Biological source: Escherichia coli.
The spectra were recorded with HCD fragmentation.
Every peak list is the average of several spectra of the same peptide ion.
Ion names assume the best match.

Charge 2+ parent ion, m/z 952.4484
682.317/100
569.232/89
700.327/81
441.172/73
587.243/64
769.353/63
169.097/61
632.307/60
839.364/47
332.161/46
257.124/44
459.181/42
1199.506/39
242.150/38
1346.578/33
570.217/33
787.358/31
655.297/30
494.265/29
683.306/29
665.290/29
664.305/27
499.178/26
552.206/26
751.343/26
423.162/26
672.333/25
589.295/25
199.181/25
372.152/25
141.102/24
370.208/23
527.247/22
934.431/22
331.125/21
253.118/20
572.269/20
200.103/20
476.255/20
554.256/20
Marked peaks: 199.181 (a(2)+) | 332.161 (internal-PAY) | 632.307 (y(5)+) | 665.290 (y(11)-NH3++) | 751.343 (y(6)-H2O+) | 769.353 (y(6)+) | 839.364 (y(14)++) | 1199.506 (y(10)+) | 1346.578 (y(11)+)
Candidate: LLPAYFAEDDHPQMEK
ID confidence: very likely
Calculated mass: 1902.8822 Da
Bonds covered: 5 of 15
Source protein: Putative acid--amine ligase YgiC (ygiC, P0ADT5)